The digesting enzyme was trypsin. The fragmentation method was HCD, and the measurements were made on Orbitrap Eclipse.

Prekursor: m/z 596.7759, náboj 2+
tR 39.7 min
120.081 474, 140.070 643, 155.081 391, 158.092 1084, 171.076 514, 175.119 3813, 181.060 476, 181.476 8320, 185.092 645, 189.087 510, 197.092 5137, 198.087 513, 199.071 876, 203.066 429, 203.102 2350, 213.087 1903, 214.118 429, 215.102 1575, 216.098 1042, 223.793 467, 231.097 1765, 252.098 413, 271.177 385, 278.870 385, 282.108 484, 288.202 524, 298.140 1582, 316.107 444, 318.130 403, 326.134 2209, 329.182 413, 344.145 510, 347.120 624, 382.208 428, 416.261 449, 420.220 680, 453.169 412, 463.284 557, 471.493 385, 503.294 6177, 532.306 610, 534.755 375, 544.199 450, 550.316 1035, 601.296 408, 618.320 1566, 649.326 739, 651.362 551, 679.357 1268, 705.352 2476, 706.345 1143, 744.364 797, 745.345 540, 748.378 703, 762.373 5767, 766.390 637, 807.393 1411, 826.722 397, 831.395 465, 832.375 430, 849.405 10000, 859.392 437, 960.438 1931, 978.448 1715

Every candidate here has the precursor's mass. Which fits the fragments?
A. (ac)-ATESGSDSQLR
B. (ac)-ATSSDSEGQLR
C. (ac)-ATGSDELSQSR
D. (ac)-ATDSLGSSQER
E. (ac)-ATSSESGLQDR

Choice A, (ac)-ATESGSDSQLR. Count of matched b and y ions: 11 for A, 5 for B, 3 for C, 3 for D and 3 for E.

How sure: 99%
Annotation: 158.092 [y1-NH3]; 175.119 [y1]; 197.092 [b2-H2O]; 198.087 [int. SQ-H2O]; 203.066 [int. SD]; 203.102 [int. TE-CO]; 213.087 [int. TE-H2O]; 215.102 [b2]; 216.098 [int. SQ]; 231.097 [int. TE]; 271.177 [y2-NH3]; 288.202 [y2]; 318.130 [int. TES]; 326.134 [b3-H2O]; 329.182 [int. SQL]; 344.145 [b3]; 347.120 [int. SGSD]; 416.261 [y3]; 503.294 [y4]; 601.296 [y5-NH3]; 618.320 [y5]; 705.352 [y6]; 744.364 [y7-H2O]; 745.345 [y7-NH3]; 762.373 [y7]; 831.395 [y8-H2O]; 832.375 [y8-NH3]; 849.405 [y8]; 960.438 [y9-H2O]; 978.448 [y9]